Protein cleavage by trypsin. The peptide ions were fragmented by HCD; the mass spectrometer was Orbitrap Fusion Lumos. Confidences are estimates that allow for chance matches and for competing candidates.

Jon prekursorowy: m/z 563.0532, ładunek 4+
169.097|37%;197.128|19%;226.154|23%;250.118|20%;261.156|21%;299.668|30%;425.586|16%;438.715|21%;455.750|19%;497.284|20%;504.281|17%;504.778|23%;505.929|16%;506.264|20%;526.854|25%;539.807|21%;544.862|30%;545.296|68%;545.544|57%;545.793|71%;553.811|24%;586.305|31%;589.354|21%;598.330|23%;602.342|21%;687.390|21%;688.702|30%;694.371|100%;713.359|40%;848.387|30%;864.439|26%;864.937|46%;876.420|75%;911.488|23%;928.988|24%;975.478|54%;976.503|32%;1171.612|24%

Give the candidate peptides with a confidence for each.
APPKKPDSKEPVVYDTHVNK
Reliability: 99%

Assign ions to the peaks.
b2 at 169.097, int(PV) at 197.128, int(PK) at 226.154, y2 at 261.156, y5++ at 299.668, y7++ at 438.715, y4 at 497.284, y13+++ at 505.929, y13+++ 13C at 506.264, b10++ at 539.807, y19++++ at 545.296, y19++++ 13C at 545.544, y19++++ 13C2 at 545.793, y10++ at 586.305, y5 at 598.330, b13++ at 687.390, y18+++ at 694.371, y6 at 713.359, y15++ at 864.439, y15++ 13C at 864.937, y7 at 876.420, y8 at 975.478, y10 at 1171.612